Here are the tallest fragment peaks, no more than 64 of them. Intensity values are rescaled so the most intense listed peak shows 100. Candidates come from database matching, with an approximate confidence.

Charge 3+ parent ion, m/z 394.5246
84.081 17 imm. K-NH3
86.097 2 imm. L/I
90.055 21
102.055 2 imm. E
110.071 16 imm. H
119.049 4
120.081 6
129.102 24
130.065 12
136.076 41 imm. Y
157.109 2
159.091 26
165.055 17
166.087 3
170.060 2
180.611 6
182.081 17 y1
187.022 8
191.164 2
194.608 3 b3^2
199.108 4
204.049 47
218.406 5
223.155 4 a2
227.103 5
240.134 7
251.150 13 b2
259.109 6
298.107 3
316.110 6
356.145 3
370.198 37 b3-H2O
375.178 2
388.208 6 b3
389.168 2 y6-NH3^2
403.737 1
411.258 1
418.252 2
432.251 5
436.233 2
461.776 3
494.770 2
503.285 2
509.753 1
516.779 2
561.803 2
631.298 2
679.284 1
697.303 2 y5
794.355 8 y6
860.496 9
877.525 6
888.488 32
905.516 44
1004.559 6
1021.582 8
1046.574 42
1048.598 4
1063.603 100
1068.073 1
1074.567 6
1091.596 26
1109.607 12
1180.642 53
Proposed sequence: HLHPEEEKY (0.98)
Monoisotopic mass: 1180.5513 Da
Intensity explained: 22%
Cleavages seen: 4 of 8
Protein's organism: Homo sapiens
Observed mass: 1180.552 Da
Order taken from the database: H1-L2, E5-K8

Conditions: The biological material was derived from Homo sapiens. Experimental condition: extract: MHC class I immunoprecipitated peptides. Enzyme: none (no digestion step). The mass spectrometer used for acquisition was orbitrap.